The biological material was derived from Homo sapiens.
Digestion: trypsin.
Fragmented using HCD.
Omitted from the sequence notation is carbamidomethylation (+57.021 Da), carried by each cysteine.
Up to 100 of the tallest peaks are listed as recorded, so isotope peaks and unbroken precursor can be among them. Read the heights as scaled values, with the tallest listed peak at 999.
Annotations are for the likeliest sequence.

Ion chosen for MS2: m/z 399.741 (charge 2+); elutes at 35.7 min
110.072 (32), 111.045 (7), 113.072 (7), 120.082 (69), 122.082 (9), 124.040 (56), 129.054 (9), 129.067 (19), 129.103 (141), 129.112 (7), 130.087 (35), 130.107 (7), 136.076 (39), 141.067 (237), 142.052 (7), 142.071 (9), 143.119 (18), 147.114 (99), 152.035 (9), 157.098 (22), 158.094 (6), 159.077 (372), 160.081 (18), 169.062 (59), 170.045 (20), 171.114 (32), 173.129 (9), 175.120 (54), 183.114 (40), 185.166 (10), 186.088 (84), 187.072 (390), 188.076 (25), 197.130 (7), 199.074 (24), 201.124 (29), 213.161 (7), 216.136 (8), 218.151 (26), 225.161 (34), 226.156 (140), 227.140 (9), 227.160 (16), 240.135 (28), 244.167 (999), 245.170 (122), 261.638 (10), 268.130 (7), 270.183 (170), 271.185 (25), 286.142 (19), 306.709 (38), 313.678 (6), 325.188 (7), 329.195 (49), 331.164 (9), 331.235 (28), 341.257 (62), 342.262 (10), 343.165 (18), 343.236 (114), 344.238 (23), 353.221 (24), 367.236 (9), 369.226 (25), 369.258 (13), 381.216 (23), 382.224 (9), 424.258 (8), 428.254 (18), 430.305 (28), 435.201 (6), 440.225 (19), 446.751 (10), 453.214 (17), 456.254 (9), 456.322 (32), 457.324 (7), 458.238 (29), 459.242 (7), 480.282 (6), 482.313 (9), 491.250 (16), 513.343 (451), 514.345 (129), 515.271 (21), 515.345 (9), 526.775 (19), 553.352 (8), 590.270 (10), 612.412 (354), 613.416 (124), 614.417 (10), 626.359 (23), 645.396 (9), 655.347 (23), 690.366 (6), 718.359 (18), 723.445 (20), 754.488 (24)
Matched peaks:
244.167,y2
513.343,y5
187.072,b2
159.077,a2
612.412,y6
270.183,int VGL
129.103,y1-H2O
226.156,y2-H2O
514.345,y5 iso1
613.416,y6 iso1
245.170,y2 iso1
343.236,y3
147.114,y1
169.062,b2-H2O
306.709,y6 2+
130.087,y1-NH3
171.114,int GL
456.322,y4
271.185,int VGL iso1
188.076,b2 iso1
344.238,y3 iso1
157.098,int VG
170.045,b2-NH3
286.142,b3
160.081,a2 iso1
143.119,int GL-CO
343.165,b4
227.160,y2-H2O iso1
185.166,int LV-CO
614.417,y6 iso2
367.236,int GLVP
515.345,y5 iso2
227.140,y2-NH3
268.130,b3-H2O
130.107,y1-H2O iso1
197.130,int VP
457.324,y4 iso1
213.161,int LV
ID: GQ(deam)VGLVPK
Certainty: 0.99
Competing matches: none in contention
Theoretical neutral mass: 797.4647 Da
Bonds covered: 6 of 7
Species: Homo sapiens
Precursor neutral mass: 797.467 Da
Residues the ladder does not order: G1-Q2